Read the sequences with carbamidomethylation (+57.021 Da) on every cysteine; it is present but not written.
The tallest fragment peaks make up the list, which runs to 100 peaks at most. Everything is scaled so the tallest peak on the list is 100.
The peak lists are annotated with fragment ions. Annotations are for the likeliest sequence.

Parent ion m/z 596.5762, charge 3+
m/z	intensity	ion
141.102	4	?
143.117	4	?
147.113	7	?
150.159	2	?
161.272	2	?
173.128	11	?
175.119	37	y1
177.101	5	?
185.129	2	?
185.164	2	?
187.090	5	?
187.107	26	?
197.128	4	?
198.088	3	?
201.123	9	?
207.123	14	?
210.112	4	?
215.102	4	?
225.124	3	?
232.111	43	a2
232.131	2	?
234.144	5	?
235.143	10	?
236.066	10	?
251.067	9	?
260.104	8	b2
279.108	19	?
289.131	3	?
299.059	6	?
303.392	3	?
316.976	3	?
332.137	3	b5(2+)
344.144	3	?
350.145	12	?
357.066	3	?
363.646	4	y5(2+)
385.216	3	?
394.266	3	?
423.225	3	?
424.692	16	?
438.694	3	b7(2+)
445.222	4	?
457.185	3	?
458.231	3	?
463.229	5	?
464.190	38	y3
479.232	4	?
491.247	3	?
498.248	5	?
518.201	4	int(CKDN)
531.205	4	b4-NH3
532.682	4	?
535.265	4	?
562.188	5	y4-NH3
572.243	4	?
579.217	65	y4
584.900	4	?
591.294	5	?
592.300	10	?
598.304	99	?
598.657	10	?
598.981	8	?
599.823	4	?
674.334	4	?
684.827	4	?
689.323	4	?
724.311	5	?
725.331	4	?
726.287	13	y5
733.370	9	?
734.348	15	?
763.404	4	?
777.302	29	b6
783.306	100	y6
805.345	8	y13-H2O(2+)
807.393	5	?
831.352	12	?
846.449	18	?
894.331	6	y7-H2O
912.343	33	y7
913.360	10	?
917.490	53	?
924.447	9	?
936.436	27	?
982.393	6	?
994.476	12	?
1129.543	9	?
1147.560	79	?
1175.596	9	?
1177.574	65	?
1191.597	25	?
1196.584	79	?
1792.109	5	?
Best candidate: CVCKDNVEGFN(deam)CER (99%)
Formula: C70H110N22O27S3
Theoretical neutral mass: 1786.7073 Da
Precursor mass error: -0.3 ppm
Share of listed intensity explained: 31%
Cleavages seen: 9 of 13
From protein: Laminin subunit gamma-1 (LAMC1, P11047)
Position in protein: 463-476
Order taken from the database: C1-V2, C3-D5, C12-E13

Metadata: The biological material was derived from Homo sapiens. The sample: material: kidney glomeruli (laser-microdissected, FFPE biopsy); clinical group: membranous nephropathy. enzyme=trypsin. Instrument for these spectra: Q Exactive.